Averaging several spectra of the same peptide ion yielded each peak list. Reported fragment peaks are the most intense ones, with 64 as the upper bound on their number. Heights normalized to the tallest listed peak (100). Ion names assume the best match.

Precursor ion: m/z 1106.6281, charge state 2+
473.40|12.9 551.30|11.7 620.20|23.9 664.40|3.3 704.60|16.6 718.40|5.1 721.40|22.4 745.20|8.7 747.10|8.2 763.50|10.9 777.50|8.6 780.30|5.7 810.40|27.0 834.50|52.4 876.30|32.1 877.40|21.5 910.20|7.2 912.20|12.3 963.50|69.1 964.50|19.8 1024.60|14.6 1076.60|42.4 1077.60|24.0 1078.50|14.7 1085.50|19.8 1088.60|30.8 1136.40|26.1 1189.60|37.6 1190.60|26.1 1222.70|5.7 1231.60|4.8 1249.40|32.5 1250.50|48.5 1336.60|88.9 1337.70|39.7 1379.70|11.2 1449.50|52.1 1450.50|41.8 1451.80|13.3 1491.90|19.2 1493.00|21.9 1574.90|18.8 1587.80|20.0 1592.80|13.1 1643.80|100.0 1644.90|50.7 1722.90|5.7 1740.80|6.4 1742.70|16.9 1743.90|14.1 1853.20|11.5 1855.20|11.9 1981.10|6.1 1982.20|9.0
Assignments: y4 473.40, y5 620.20, y6 721.40, y7 834.50, y8 963.50, y9 1076.60, y10 1189.60, y11 1336.60, y12 1449.50, y14 1643.80, y15 1742.70, b8 763.50, b9 876.30, b11 1136.40, b12 1249.40, b14 1491.90, b15 1592.80, b18 1981.10, b6-H2O 551.30, b8-H2O 745.20, b12-H2O 1231.60, b15-H2O 1574.90, b16-NH3 1722.90, b9 13C 877.40, y8 13C 964.50, y9 13C 1077.60, y10 13C 1190.60, y11 13C 1337.70, y12 13C 1450.50, b14 13C 1493.00, y14 13C 1644.90, b18 13C 1982.20
Match: LGGELVGHLFLLELTFLQGR 0.99
Molecular formula: C104H166N26O27
Cleavages seen: 12 of 19
From protein: Adenine phosphoribosyltransferase (apt1, O42842)
Location: 145-164
Species: Schizosaccharomyces pombe
Stretches of unproven order: L1-L5, G7-H8, L17-Q18, G19-R20

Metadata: Organism: Schizosaccharomyces pombe. Fragmentation method: CID. Expect fragment mass errors of up to 0.5 m/z.